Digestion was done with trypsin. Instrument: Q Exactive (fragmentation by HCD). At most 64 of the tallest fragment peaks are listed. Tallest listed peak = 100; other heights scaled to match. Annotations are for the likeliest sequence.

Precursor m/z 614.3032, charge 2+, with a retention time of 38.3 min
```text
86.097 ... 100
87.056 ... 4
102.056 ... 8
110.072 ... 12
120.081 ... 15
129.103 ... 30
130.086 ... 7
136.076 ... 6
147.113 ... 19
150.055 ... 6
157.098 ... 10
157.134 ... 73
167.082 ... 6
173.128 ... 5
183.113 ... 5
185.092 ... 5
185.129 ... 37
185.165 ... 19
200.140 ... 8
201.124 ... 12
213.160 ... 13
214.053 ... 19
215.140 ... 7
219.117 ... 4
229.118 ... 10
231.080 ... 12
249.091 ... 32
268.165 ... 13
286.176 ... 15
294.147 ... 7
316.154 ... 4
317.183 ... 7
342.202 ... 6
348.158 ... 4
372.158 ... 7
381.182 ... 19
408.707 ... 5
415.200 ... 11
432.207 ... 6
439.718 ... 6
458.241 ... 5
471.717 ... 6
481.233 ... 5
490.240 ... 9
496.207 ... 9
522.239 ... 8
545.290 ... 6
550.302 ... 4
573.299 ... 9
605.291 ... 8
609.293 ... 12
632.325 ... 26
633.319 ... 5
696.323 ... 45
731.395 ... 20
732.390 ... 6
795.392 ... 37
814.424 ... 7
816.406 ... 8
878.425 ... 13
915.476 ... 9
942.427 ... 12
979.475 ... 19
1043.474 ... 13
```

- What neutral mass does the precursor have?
  1226.592 Da, calculated as (m/z − 1.00728) × 2.

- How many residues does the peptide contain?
  The peptide has 11 residues.

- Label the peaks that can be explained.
  y1 +K (147.113); y2 +M(+15.99) (294.147); y3 +S (381.182); y4 +D (496.207); y5 +L (609.293); y6 +S (696.323); y7 +V (795.392); y8 +M(+15.99) (942.427); y8 2+ (471.717); y9 +T (1043.474); y9 2+ (522.239); b2 +AL (185.129); b3 +T (286.176); b7 (732.390); y1-H2O (129.103); y1-NH3 (130.086); y3-CH4SO (317.183); y4-CH4SO (432.207); y5-CH4SO (545.290); y6-CH4SO (632.325); y7-CH4SO (731.395); y8-CH4SO (878.425); y8-CH4SO 2+ (439.718); y9-CH4SO (979.475); y9-CH4SO 2+ (490.240); b3-H2O (268.165); b4-H2O (415.200); a2 (157.134); precursor-H2O 2+ (605.291); int. SL-CO (173.128); int. SL-H2O (183.113); int. SL (201.124); int. LT (215.140); int. LD (229.118); int. TM(+15.99)-H2O (231.080); int. TM(+15.99) (249.091); int. TM(+15.99)V (348.158); Imm-L/I (86.097)

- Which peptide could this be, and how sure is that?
  ALTM(+15.99)VSLDSM(+15.99)K
How sure: firm

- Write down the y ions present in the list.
  y1, y2, y3, y4, y5, y6, y7, y8 and y9.

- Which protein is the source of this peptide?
  Pyruvate:ferredoxin oxidoreductase (nifJ, B0MBA7, Anaerostipes caccae), residues 764 to 774.